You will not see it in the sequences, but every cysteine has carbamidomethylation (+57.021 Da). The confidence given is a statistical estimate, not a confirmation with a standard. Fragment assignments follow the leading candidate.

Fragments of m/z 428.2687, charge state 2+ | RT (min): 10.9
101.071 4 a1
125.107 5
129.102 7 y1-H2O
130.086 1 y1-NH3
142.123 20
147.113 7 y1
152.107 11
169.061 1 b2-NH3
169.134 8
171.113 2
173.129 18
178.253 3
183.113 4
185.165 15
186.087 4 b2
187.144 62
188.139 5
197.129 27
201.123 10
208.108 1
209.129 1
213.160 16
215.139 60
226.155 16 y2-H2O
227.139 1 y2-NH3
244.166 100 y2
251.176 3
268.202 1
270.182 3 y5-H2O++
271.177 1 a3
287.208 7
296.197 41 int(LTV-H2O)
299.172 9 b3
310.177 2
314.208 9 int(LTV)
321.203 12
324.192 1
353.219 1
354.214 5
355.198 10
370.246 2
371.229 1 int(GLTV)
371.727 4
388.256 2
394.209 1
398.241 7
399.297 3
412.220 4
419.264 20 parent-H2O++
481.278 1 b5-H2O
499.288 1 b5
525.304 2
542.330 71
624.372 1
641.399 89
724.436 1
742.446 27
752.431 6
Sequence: QGLTVLPK - 80%; anything else - 20%
Neutral mass: 854.523 Da

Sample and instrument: The biological source of the sample is Homo sapiens. Sample conditions: run type: pooled QC. The digestion used trypsin. Spectra from Orbitrap Fusion Lumos, fragmentation method HCD.